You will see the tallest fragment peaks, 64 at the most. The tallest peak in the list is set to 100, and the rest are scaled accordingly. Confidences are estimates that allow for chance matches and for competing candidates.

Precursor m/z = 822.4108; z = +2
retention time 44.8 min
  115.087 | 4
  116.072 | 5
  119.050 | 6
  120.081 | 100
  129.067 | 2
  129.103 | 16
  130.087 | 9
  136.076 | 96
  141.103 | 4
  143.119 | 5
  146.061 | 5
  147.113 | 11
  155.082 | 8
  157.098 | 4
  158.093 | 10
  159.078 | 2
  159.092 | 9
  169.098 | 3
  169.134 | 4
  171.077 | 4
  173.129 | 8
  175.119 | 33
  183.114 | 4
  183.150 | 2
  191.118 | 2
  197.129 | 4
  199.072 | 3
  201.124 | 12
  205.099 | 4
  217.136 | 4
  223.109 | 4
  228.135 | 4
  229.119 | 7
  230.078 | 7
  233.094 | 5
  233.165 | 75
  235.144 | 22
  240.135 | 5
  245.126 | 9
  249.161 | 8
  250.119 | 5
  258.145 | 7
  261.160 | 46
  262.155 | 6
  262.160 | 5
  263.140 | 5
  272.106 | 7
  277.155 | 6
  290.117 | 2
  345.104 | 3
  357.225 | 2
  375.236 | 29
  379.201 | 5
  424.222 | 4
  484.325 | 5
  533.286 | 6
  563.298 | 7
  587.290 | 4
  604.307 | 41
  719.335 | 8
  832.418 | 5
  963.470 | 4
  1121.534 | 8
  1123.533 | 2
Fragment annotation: y1 +R at 175.119; y2 +S at 262.155; y3 +L at 375.236; y6 +GGD at 604.307; y7 +D at 719.335; y8 +L at 832.418; y11 +GTM at 1121.534; b2 +FL at 261.160; b3 +Y at 424.222; y1-NH3 at 158.093; y2-NH3 at 245.126; y3-H2O at 357.225; a2 at 233.165; internal VG-CO at 129.103; internal VG at 157.098; internal GT at 159.078; internal LS-CO at 173.129; internal LS-H2O at 183.114; internal LS at 201.124; internal TM-CO at 205.099; internal LD at 229.119; internal DGG at 230.078; internal TM at 233.094; internal YV-CO at 235.144; internal VGT-H2O at 240.135; internal LY-CO at 249.161; internal VGT at 258.145; internal YV at 263.140; internal GTM-H2O at 272.106; internal LY at 277.155; internal GTM at 290.117; internal DGGD at 345.104; F immonium at 120.081; Y immonium at 136.076
Peptide candidates: {"FLYVGTMLDGGDLSR": "99%"}
Modifications: none; Elemental formula: C73H114N18O23S; Calculated monoisotopic mass: 1642.8025 Da; Mass error: +2.8 ppm; From protein: Uromodulin (UMOD, P07911); Protein's organism: Homo sapiens; Precursor neutral mass: 1642.807 Da; Residues the ladder does not order: F1-L2, G5-M7, G10-D12

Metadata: Organism of origin: Homo sapiens. Fragmentation was done with HCD.